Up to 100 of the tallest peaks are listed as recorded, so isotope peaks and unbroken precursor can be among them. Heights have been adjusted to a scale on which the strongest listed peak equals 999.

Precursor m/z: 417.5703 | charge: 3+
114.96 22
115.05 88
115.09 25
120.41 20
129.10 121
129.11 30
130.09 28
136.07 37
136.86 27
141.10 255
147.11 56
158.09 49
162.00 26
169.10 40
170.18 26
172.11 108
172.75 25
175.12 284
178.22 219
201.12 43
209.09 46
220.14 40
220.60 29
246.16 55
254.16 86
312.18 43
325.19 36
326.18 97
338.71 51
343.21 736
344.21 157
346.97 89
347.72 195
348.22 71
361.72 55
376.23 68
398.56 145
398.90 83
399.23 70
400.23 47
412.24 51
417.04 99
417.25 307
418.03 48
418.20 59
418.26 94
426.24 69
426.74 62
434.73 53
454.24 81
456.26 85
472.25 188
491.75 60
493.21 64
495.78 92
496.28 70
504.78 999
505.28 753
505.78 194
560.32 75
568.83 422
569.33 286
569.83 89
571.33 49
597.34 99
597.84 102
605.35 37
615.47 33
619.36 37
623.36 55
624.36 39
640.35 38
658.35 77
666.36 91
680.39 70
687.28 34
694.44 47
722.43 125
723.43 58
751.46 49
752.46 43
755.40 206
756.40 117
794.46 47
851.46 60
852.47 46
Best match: K[GG]PRPSVEPAR [0.99]
Calculated mass: 1249.6891 Da; Matched intensity: 52%; Bond coverage: 9 of 9; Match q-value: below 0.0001; Protein: Chromosome transmission fidelity protein 18 homolog (CHTF18, Q8WVB6); Protein's organism: Homo sapiens; Neutral mass: 1249.689 Da
Peaks accounted for:
m/z 175.12: y1 +R
m/z 246.16: y2 +A
m/z 343.21: y3 +P
m/z 172.11: y3(2+)
m/z 472.25: y4 +E
m/z 571.33: y5 +V
m/z 658.35: y6 +S
m/z 755.40: y7 +P
m/z 456.26: y8(2+) +R
m/z 504.78: y9(2+) +P
m/z 680.39: b5
m/z 158.09: y1-17
m/z 326.18: y3-17
m/z 454.24: y4-18
m/z 640.35: y6-18
m/z 495.78: y9-18(2+)
m/z 141.10: PA-28 internal
m/z 169.10: PA internal
m/z 254.16: PR internal
m/z 666.36: PRPSVE internal
m/z 344.21: y3 M+1
m/z 496.28: y9-18(2+) M+1
m/z 505.28: y9(2+) M+1
m/z 505.78: y9(2+) M+2
m/z 756.40: y7 M+1

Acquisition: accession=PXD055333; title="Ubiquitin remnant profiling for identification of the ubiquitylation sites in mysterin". Sample source (organism): Homo sapiens. The peptides result from digestion with trypsin. Spectra were acquired by HCD fragmentation; the instrument was Orbitrap Fusion Lumos.